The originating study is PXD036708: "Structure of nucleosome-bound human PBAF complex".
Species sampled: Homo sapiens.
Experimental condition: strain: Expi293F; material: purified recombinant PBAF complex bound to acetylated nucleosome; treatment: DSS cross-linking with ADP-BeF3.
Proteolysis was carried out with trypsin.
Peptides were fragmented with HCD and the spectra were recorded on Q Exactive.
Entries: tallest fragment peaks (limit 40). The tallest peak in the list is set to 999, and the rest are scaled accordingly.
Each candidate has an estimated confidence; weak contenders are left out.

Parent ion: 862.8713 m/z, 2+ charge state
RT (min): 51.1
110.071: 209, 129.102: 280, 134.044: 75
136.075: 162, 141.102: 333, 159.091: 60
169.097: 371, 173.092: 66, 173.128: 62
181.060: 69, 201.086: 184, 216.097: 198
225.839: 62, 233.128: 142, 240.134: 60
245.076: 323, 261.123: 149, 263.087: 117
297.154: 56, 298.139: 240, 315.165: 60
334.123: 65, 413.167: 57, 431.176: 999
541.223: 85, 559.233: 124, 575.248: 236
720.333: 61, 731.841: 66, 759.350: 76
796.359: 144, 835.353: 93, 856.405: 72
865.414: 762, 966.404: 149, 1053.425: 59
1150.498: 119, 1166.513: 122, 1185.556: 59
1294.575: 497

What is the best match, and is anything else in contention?
MEKGEPYMSIQPAED
Estimated confidence: 99%

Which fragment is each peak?
134.044 → y1
136.075 → immonium Y
141.102 → internal PA-CO
169.097 → internal PA
173.092 → internal AE-CO
201.086 → internal AE
233.128 → internal PY-CO
245.076 → y2-H2O
261.123 → internal PY
263.087 → y2
297.154 → internal QPA
298.139 → internal PAE
315.165 → internal EKG
334.123 → y3
413.167 → y4-H2O
431.176 → y4
541.223 → y5-H2O
559.233 → y5
575.248 → b5
720.333 → internal PYMSIQ
731.841 → b13 2+
759.350 → y7
796.359 → b14 2+
835.353 → b7
966.404 → b8
1053.425 → b9
1150.498 → y10
1166.513 → b10
1294.575 → b11

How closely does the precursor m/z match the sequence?
That is an error of -8.9 ppm, since the calculated m/z is 862.8789.

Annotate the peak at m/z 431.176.
m/z 431.176 = y4; the last 4 residues (PAED), charge 1+.

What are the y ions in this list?
y1, y2, y3, y4, y5, y7 and y10.

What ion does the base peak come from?
The peak at m/z 431.176 is y4: the last 4 residues (PAED), charge 1+.